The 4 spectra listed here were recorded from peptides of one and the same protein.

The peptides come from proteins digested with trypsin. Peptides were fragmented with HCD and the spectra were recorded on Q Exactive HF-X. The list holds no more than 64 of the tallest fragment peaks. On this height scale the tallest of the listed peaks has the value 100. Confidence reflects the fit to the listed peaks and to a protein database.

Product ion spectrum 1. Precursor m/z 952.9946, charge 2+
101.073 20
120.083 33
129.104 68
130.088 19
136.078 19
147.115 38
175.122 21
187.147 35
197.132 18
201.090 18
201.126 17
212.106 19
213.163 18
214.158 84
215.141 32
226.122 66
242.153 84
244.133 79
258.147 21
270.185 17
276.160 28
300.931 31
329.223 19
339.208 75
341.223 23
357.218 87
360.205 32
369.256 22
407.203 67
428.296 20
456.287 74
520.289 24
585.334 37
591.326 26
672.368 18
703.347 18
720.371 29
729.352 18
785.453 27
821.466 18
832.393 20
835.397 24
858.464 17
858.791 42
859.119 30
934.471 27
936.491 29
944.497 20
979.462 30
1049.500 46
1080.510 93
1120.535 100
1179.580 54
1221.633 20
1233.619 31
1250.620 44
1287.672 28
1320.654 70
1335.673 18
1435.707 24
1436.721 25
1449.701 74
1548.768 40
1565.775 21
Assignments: 147.115: y1 +K; 276.160: y2 +E; 407.203: y3 +M; 520.289: y4 +I; 591.326: y5 +A; 720.371: y6 +E; 835.397: y7 +D; 934.471: y8 +V; 1049.500: y9 +D; 1120.535: y10 +A; 1233.619: y11 +I; 1320.654: y12 +S; 1449.701: y13 +E; 1548.768: y14 +V; 244.133: b2 +DK; 357.218: b3 +L; 456.287: b4 +V; 585.334: b5 +E; 672.368: b6 +S; 785.453: b7 +I; 129.104: y1-H2O; 130.088: y1-NH3; 258.147: y2-H2O; 703.347: y6-NH3; 226.122: b2-H2O; 339.208: b3-H2O; 329.223: a3; 428.296: a4; 201.090: EA internal; 201.126: SI internal; 213.163: LV internal
Match: DKLVESIADVDEAIMEK
ID confidence: confident
Lower-ranked matches: n/a

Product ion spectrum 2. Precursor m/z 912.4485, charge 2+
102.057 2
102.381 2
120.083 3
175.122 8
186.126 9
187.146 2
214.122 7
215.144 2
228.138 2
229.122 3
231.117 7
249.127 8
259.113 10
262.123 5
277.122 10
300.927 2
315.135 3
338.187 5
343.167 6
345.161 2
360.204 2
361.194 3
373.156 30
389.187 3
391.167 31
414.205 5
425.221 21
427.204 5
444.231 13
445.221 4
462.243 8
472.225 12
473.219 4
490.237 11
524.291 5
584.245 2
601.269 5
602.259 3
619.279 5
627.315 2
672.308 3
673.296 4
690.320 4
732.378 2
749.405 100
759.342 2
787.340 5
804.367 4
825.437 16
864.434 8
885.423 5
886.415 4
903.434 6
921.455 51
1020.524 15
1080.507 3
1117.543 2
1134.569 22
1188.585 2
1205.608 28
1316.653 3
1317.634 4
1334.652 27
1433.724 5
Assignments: 175.122: y1 +R; 338.187: y2 +Y; 425.221: y3 +S; 524.291: y4 +V; 749.405: y6 +PQ; 864.434: y7 +D; 921.455: y8 +G; 1020.524: y9 +V; 1134.569: y10 +N; 1205.608: y11 +A; 1334.652: y12 +E; 1433.724: y13 +V; 277.122: b2 +EF; 391.167: b3 +N; 490.237: b4 +V; 619.279: b5 +E; 690.320: b6 +A; 804.367: b7 +N; 903.434: b8 +V; 732.378: y6-NH3; 1117.543: y10-NH3; 1188.585: y11-NH3; 1316.653: y12-H2O; 1317.634: y12-NH3; 259.113: b2-H2O; 373.156: b3-H2O; 472.225: b4-H2O; 601.269: b5-H2O; 602.259: b5-NH3; 672.308: b6-H2O; 673.296: b6-NH3; 787.340: b7-NH3; 885.423: b8-H2O; 886.415: b8-NH3; 102.057: a1; 249.127: a2; 462.243: a4; 186.126: NV-CO internal; 214.122: NV internal; 228.138: QV internal; 229.122: VE internal; 262.123: FN internal; 315.135: EAN internal; 343.167: NVE internal; 361.194: FNV internal; 414.205: NVEA internal; 120.083: imm F
Match: EFNVEANVGDPQVSYR
ID confidence: confident
Lower-ranked matches: n/a

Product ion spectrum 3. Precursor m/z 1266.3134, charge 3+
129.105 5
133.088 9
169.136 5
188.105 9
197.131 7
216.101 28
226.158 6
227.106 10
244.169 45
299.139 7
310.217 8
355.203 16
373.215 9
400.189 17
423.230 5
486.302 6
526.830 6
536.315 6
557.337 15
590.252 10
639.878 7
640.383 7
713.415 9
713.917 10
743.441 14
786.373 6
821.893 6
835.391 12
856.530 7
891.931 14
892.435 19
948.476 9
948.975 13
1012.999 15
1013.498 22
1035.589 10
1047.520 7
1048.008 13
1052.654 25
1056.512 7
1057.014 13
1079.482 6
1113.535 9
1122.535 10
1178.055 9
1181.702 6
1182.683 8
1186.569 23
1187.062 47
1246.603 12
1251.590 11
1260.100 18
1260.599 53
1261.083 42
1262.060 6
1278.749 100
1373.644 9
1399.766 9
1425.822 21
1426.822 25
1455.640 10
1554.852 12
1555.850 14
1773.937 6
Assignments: 244.169: y2 +PK; 373.215: y3 +E; 486.302: y4 +I; 557.337: y5 +A; 743.441: y7 +SV; 856.530: y8 +I; 1052.654: y10 +PV; 526.830: y10 2+; 1181.702: y11 +E; 1278.749: y12 +P; 639.878: y12 2+; 1425.822: y13 +F; 713.415: y13 2+; 1554.852: y14 +E; 216.101: b2 +NT; 590.252: b6; 835.391: b15 2+; 891.931: b16 2+ +I; 948.476: b17 2+ +L; 1012.999: b18 2+ +E; 1056.512: b19 2+ +S; 1186.569: b21 2+ +ME; 1260.100: b22 2+ +F; 129.105: y1-H2O; 226.158: y2-H2O; 355.203: y3-H2O; 299.139: b3-H2O; 400.189: b4-H2O; 786.373: b8-H2O; 1455.640: b13-H2O; 1047.520: b19-H2O 2+; 1048.008: b19-NH3 2+; 1178.055: b21-NH3 2+; 1251.590: b22-NH3 2+; 188.105: a2; 169.136: PV-CO internal; 197.131: PV internal; 227.106: PE internal; 310.217: PVI internal; 423.230: PEPV internal; 536.315: PEPVI internal; 640.383: y12 2+ iso1; 713.917: y13 2+ iso1; 892.435: b16 2+ iso1; 948.975: b17 2+ iso1; 1013.498: b18 2+ iso1; 1057.014: b19 2+ iso1; 1187.062: b21 2+ iso1; 1260.599: b22 2+ iso1; 1426.822: y13 iso1; 1555.850: y14 iso1
Match: NTTTGDTLC[+57.0215]DEKHPVILESMEFPEPVISVAIEPK
ID confidence: confident
Lower-ranked matches: n/a

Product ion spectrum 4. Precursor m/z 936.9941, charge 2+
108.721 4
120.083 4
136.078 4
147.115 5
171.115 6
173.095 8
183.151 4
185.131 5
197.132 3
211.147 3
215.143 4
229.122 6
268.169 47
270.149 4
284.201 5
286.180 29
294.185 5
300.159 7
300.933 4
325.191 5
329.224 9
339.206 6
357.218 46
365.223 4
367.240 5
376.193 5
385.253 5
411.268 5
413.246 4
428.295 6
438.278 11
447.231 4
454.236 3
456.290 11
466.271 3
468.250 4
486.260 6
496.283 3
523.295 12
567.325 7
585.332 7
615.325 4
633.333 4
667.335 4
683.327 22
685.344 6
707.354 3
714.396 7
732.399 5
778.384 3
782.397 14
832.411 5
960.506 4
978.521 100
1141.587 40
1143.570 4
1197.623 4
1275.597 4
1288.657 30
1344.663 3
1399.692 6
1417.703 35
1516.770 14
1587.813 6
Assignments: 147.115: y1 +K; 294.185: y2 +F; 365.223: y3 +A; 466.271: y4 +T; 523.295: y5 +G; 683.327: y6 +C[+57.0215]; 782.397: y7 +V; 978.521: y9 +PV; 1141.587: y10 +Y; 1288.657: y11 +F; 1417.703: y12 +E; 1516.770: y13 +V; 1587.813: y14 +A; 173.095: b2 +AT; 286.180: b3 +L; 357.218: b4 +A; 456.290: b5 +V; 585.332: b6 +E; 732.399: b7 +F; 960.506: y9-H2O; 1399.692: y12-H2O; 268.169: b3-H2O; 339.206: b4-H2O; 438.278: b5-H2O; 567.325: b6-H2O; 714.396: b7-H2O; 329.224: a4; 428.295: a5; 171.115: AV internal; 185.131: LA internal; 197.132: PV internal; 215.143: TL internal; 229.122: VE internal; 284.201: LAV internal; 300.159: AVE internal; 376.193: VEF internal; 385.253: TLAV internal; 413.246: LAVE internal; 447.231: AVEF internal; 120.083: imm F; 136.078: imm Y
Match: ATLAVEFYPVVC[+57.0215]GTAFK
ID confidence: confident
Lower-ranked matches: n/a

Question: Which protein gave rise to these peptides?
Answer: Elongation factor G (fusA, A0A1D2JVD7, Brochothrix thermosphacta).

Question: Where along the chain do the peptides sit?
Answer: DKLVESIADVDEAIMEK (212-228), ATLAVEFYPVVCGTAFK (247-263), NTTTGDTLCDEKHPVILESMEFPEPVISVAIEPK (380-413), EFNVEANVGDPQVSYR (466-481).

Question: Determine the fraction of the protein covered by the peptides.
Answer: The covered part amounts to 84 of 691 residues (12%).